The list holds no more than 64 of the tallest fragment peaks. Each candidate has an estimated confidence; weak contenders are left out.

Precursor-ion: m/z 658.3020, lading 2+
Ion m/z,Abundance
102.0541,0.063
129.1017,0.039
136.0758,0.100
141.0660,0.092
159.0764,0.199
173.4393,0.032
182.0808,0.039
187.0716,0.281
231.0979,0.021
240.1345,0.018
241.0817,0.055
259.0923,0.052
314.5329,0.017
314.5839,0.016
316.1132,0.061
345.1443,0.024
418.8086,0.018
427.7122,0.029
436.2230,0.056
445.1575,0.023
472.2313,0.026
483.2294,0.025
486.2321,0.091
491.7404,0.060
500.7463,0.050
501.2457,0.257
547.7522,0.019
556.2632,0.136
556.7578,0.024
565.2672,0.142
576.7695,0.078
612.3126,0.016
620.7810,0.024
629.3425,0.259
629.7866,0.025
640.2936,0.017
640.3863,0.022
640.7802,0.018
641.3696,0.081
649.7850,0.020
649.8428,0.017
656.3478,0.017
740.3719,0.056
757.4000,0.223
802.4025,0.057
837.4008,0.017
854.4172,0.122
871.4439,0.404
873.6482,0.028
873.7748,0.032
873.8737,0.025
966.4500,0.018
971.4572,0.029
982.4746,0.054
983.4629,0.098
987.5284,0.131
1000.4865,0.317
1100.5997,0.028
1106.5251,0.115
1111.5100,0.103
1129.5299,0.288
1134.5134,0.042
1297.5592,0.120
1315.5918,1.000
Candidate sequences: {"GEEENQKRYY": "secure"}
PTMs: none
Chemical formula: C56H82N16O21
Theoretical neutral mass: 1314.5840 Da
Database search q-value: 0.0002
Protein: ATPase family AAA domain-containing protein 2 (ATAD2, Q6PL18)
Protein's organism: Homo sapiens
Precursor neutral mass: 1314.589 Da
Order not shown by the fragments: none
Annotation: y1 = 182.0808 | y2 = 345.1443 | y3 = 501.2457 | y4 = 629.3425 | y5 = 757.4000 | y6 = 871.4439 | y6^2+ = 436.2230 | y7 = 1000.4865 | y7^2+ = 500.7463 | y8 = 1129.5299 | y8^2+ = 565.2672 | y9^2+ = 629.7866 | b2 = 187.0716 | b3 = 316.1132 | b4 = 445.1575 | b8 = 971.4572 | b8^2+ = 486.2321 | b9 = 1134.5134 | y4-NH3 = 612.3126 | y5-NH3 = 740.3719 | y6-NH3 = 854.4172 | y6-NH3^2+ = 427.7122 | y7-H2O = 982.4746 | y7-NH3 = 983.4629 | y7-H2O^2+ = 491.7404 | y8-H2O = 1111.5100 | y8-H2O^2+ = 556.2632 | y8-NH3^2+ = 556.7578 | y9-H2O^2+ = 620.7810 | a2 = 159.0764 | a9 = 1106.5251 | p-NH3^2+ = 649.7850 | p = 1315.5918 | int. EE-CO = 231.0979 | int. EE-H2O = 241.0817 | int. EE = 259.0923 | immonium E = 102.0541 | immonium Y = 136.0758

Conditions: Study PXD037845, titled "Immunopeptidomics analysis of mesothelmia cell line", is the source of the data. Source organism: Homo sapiens. Protease treatment was omitted before the peptides were measured. The instrument in this experiment was Orbitrap Fusion.